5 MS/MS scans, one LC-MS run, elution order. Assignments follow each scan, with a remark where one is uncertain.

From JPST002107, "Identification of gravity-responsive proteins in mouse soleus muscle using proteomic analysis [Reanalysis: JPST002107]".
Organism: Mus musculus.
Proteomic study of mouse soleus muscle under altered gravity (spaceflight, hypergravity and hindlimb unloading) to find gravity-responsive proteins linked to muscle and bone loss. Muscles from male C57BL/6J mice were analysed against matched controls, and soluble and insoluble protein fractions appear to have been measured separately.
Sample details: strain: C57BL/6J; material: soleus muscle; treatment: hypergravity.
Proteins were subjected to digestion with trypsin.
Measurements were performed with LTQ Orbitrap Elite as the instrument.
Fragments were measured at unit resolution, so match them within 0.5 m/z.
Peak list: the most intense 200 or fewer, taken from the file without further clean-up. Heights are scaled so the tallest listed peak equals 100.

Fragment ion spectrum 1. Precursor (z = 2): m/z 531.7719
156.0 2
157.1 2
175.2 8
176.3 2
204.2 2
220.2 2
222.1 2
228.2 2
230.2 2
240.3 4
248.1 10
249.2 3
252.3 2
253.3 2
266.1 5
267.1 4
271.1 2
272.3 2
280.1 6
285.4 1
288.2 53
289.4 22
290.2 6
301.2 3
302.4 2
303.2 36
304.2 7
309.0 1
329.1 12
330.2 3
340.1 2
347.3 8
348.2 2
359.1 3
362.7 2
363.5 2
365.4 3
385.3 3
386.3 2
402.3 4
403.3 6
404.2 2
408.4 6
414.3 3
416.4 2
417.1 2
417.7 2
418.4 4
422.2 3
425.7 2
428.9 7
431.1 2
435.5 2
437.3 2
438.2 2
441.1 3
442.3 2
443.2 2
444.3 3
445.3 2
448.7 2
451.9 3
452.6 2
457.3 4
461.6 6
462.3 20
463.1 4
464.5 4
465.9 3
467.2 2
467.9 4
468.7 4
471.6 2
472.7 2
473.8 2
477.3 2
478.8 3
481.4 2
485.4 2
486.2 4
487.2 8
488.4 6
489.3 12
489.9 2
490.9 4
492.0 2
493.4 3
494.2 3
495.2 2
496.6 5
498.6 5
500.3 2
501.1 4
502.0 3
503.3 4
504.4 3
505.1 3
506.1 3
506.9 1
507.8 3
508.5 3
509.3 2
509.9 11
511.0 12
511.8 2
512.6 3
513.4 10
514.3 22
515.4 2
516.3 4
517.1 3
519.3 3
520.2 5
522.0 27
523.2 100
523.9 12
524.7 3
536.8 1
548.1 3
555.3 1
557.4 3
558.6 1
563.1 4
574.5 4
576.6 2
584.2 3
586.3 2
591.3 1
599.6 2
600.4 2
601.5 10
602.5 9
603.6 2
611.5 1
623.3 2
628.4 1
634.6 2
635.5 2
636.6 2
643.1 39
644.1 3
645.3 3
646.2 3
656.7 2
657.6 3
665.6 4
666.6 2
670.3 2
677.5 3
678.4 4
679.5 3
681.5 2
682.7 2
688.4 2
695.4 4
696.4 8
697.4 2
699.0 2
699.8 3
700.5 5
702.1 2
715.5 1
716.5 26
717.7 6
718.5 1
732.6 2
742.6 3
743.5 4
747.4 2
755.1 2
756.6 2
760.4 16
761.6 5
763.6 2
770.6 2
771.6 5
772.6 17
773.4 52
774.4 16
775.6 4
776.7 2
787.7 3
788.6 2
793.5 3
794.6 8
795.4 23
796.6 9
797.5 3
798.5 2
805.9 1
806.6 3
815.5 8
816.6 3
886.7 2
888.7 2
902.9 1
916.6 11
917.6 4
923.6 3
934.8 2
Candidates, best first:
  C(cam)SVNLAN(deam)KR [very high]
Modifications: carbamidomethylation on C1 and deamidation on N7; Observed mass: 1061.529 Da
Identified fragments:
175.2: y(1)
230.2: b(2)-H2O
248.1: b(2)
303.2: y(2)
329.1: b(3)-H2O
347.3: b(3)
443.2: b(4)-H2O
489.3: y(4)
523.2: precursor-H2O^2+
645.3: b(6)
716.5: y(6)
760.4: b(7)
815.5: y(7)
816.6: y(7) 13C

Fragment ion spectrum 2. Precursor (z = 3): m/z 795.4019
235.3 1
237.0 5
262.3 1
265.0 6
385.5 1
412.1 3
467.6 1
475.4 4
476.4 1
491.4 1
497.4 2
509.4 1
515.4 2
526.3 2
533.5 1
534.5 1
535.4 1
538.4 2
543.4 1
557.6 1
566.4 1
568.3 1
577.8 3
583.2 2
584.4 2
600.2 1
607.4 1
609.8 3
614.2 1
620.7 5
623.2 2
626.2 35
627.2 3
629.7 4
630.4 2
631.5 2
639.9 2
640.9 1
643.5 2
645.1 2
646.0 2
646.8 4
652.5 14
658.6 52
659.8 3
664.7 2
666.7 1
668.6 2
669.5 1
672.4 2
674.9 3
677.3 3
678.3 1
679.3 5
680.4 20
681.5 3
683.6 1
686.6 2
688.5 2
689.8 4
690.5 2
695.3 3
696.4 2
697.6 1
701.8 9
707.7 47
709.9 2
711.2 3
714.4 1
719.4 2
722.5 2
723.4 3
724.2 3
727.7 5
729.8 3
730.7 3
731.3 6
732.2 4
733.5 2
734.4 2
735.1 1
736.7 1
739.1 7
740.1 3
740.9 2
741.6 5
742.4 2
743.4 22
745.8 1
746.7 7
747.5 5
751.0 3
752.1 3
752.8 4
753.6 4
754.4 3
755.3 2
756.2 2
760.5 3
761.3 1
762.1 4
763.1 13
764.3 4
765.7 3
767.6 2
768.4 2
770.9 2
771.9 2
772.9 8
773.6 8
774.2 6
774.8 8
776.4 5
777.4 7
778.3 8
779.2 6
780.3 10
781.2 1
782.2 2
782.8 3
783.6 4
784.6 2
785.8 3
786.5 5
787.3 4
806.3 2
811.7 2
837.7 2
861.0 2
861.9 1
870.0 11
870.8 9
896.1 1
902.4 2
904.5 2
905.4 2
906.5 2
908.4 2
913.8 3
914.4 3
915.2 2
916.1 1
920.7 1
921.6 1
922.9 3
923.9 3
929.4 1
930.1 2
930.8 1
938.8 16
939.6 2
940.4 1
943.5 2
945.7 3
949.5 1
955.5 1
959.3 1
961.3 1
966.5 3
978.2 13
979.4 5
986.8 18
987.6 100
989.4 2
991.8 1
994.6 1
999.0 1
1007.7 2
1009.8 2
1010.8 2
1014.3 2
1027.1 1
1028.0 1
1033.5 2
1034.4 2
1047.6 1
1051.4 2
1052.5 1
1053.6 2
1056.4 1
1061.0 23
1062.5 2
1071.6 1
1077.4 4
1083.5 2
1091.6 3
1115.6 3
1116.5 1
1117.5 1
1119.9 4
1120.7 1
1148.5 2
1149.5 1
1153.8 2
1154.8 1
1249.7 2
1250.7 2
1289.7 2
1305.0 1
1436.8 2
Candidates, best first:
  TYFPHFDVSHGSAQVKGH(cam)GKK [very low]
  TYFPHFDVSHGSAQVKGHGK(cam)K [very low]
  TYFPHFDVSHGSAQVK(cam)GHGKK [very low]
Same sequence; the site is what is uncertain.
Observed mass: 2383.184 Da
Identified fragments (first sequence):
265.0: b(2)
412.1: b(3)
583.2: y(5)
626.2: y(17)^3+
652.5: y(18)-H2O^3+
658.6: y(18)^3+
680.4: y(13)-H2O^2+
701.8: y(19)-NH3^3+ or y(19)-H2O^3+
707.7: y(19)^3+
870.0: y(16)^2+
908.4: b(7)
938.8: y(17)^2+ or y(8)
978.2: y(18)-H2O^2+
986.8: y(18)^2+
1061.0: y(19)^2+

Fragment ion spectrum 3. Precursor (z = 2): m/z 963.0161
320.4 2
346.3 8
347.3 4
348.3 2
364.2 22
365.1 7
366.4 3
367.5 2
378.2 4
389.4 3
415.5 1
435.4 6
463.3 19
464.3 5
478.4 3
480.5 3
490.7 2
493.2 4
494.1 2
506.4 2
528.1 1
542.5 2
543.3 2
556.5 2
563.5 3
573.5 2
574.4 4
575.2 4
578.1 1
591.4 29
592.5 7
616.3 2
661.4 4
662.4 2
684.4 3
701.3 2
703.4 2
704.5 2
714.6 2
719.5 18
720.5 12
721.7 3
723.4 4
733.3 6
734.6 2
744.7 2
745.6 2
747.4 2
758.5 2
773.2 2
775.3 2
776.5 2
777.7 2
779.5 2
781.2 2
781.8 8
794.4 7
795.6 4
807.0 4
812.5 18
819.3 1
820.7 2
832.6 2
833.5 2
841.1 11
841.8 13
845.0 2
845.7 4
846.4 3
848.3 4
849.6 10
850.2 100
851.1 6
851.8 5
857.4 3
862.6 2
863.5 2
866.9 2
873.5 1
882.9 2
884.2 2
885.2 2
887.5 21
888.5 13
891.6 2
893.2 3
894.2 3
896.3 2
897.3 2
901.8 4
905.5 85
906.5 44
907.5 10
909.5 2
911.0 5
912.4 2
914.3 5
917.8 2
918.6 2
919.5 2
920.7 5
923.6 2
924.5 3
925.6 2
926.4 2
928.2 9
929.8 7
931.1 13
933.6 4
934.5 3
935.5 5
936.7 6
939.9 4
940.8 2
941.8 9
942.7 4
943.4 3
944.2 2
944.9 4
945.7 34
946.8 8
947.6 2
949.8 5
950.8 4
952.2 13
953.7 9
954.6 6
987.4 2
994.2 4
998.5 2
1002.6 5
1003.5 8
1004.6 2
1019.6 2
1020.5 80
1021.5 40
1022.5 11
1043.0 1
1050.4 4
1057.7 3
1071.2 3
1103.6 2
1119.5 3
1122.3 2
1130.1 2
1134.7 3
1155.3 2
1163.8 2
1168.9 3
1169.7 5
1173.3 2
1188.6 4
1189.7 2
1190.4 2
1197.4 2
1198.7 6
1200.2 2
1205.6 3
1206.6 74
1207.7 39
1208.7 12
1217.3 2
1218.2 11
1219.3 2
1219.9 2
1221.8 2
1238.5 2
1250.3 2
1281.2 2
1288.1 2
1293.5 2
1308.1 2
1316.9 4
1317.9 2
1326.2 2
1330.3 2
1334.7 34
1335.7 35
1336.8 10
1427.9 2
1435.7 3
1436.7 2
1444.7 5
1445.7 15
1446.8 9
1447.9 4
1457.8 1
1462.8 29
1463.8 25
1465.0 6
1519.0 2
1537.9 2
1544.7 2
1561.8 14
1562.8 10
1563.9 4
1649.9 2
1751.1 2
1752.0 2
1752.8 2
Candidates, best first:
  LIHVQKWNGQ(deam)ETTLTR [low]
  LIHVQKWN(deam)GQETTLTR [low]
Same sequence; the site is what is uncertain.
Observed mass: 1924.018 Da
Identified fragments (first sequence):
346.3: b(3)-H2O
364.2: b(3)
365.1: b(3) 13C
389.4: y(3)
435.4: a(4)
463.3: b(4)
464.3: b(4) 13C
591.4: y(5) or b(5)
719.5: b(6)
720.5: y(6)
841.1: y(14)-H2O^2+
850.2: y(14)^2+
887.5: b(7)-H2O
905.5: b(7)
906.5: y(8)
907.5: y(8) 13C
1003.5: y(9)-NH3
1004.6: y(9)-NH3 13C
1020.5: y(9)
1021.5: y(9) 13C
1205.6: b(10)
1206.6: y(10)
1207.7: y(10) 13C
1334.7: y(11)
1335.7: y(11) 13C
1435.7: b(12)
1436.7: b(12) 13C
1444.7: y(12)-H2O
1445.7: y(12)-NH3
1446.8: y(12)-NH3 13C
1462.8: y(12)
1463.8: y(12) 13C
1561.8: y(13)
1562.8: y(13) 13C
1649.9: b(14)

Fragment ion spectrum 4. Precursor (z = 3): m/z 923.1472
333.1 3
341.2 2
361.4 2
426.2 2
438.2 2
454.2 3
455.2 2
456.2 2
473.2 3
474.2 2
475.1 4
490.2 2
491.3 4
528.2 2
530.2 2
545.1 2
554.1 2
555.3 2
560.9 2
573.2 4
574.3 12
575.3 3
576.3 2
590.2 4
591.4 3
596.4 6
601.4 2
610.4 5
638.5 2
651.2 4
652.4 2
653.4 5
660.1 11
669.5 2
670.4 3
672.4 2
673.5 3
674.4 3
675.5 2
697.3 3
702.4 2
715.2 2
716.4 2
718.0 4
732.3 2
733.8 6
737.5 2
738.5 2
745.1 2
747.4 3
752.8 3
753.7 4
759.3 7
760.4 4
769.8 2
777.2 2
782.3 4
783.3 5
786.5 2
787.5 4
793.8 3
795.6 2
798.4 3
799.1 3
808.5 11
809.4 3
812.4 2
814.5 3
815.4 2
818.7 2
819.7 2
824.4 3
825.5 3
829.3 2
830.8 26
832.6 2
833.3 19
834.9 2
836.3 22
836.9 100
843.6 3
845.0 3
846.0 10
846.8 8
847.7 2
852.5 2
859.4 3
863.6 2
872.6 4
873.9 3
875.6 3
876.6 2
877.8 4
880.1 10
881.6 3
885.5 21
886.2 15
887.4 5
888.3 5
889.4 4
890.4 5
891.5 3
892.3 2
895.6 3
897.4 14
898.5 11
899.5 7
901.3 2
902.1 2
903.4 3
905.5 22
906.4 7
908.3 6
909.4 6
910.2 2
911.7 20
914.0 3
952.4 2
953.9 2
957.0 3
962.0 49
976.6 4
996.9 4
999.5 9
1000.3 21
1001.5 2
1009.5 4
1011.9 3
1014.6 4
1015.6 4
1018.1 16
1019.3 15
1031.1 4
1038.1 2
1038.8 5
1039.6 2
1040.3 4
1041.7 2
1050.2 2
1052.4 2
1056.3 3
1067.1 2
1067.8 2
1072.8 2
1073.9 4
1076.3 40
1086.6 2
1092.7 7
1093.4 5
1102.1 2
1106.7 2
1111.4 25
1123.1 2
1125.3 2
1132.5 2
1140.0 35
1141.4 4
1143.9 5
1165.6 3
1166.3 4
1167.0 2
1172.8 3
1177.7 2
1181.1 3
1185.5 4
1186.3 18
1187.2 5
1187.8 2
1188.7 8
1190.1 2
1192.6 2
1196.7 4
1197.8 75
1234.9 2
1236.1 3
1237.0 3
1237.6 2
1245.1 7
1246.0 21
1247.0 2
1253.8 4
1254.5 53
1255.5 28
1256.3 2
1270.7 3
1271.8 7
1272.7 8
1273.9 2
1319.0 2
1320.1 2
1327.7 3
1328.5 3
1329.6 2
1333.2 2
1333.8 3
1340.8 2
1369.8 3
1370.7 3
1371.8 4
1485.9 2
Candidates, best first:
  IFNNGADLSGITEEN(deam)APLKLSQAVHK [low]
  IFNN(deam)GADLSGITEENAPLKLSQAVHK [very low]
  IFN(deam)NGADLSGITEENAPLKLSQAVHK [very low]
Same sequence; the site is what is uncertain.
Observed mass: 2766.420 Da
Identified fragments (first sequence):
454.2: y(4)
732.3: b(7)
833.3: y(15)^2+
885.5: y(25)^3+
962.0: y(18)^2+
1076.3: y(20)^2+
1111.4: y(21)^2+
1140.0: y(22)^2+
1254.5: y(24)^2+

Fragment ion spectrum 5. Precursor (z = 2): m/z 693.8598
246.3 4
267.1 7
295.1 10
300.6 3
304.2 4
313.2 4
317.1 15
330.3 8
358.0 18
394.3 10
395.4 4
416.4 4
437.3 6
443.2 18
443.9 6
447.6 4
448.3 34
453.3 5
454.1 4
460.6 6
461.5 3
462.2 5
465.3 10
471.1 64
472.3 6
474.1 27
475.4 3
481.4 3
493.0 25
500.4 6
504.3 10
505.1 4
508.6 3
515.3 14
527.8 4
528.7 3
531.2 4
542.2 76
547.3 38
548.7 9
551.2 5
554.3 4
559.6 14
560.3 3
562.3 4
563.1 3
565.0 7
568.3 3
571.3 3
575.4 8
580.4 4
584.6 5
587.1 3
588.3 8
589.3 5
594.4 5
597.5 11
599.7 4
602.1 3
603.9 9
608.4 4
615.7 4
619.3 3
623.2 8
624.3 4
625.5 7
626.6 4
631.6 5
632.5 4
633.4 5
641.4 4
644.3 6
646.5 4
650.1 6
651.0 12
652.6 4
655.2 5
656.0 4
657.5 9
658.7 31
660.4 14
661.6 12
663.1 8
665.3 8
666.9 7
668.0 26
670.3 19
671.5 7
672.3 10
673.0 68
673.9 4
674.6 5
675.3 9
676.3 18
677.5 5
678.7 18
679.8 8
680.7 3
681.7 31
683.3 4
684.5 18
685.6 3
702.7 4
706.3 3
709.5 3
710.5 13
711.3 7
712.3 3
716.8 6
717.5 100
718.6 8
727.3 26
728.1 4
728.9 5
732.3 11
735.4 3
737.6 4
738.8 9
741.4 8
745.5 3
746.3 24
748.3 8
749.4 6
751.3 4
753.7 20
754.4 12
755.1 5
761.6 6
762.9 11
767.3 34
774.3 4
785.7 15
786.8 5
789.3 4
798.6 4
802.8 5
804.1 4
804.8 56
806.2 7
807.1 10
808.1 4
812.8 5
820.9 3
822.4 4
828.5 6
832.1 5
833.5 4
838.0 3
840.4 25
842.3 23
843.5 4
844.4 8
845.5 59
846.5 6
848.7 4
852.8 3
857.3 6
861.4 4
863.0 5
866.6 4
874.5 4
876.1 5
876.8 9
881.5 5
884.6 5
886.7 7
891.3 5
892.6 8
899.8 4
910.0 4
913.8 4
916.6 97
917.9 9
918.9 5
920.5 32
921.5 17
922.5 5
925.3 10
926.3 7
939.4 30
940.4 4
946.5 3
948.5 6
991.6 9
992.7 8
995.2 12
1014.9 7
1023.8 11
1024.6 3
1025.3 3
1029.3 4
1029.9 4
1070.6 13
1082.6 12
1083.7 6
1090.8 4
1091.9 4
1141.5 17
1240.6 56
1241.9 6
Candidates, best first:
  C(pyrocam)DVIAQGIVMAVK [moderate]
Observed mass: 1385.705 Da
Identified fragments:
246.3: y(2)
317.1: y(3)
358.0: b(3)
443.2: a(4)
448.3: y(4)
453.3: b(4)-H2O
471.1: b(4)
472.3: b(4) 13C
515.3: y(10)^2+
542.2: b(5)
547.3: y(5)
660.4: y(6)
670.3: b(6)
717.5: y(7)
718.6: y(7) 13C
727.3: b(7)
822.4: b(8)-H2O
840.4: b(8)
845.5: y(8)
846.5: y(8) 13C
916.6: y(9)
939.4: b(9)
940.4: b(9) 13C
1070.6: b(10)
1141.5: b(11)
1240.6: b(12)